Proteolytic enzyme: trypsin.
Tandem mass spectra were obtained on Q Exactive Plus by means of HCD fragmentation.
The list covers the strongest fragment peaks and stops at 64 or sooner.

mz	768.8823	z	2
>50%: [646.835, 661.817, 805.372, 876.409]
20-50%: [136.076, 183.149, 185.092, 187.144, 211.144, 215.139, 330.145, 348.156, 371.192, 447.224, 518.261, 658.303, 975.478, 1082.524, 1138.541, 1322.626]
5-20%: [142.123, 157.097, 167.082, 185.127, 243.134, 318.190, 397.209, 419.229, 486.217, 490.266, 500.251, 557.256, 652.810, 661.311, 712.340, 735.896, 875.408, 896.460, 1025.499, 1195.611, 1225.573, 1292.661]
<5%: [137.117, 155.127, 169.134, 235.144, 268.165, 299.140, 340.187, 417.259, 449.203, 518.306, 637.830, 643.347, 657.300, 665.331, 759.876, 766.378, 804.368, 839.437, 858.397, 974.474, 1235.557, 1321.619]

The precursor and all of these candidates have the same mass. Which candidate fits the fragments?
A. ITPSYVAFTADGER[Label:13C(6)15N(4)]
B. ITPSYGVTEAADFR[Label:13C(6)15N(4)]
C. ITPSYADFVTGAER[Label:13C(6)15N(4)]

ITPSYVAFTADGER[Label:13C(6)15N(4)], choice A. Counting the matched b and y ions gives 14 for A, 10 for B and 8 for C.

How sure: 99%
Peak labels:
Y immonium	136.076
internal PS-CO	157.097
internal PS-H2O	167.082
internal PS	185.092
y1	185.127
a2	187.144
b2	215.139
internal PSY-H2O	330.145
internal PSY	348.156
y3	371.192
internal VAFT	419.229
internal PSYV	447.224
internal TPSY	449.203
y4	486.217
internal PSYVA	518.261
y5	557.256
b6-H2O	643.347
y12-H2O++	652.810
y6	658.303
y12++	661.817
internal PSYVAF	665.331
y13++	712.340
parent-H2O++	759.876
y7	805.372
y8-H2O	858.397
y8	876.409
y9	975.478
y10	1138.541
y11	1225.573
y12	1322.626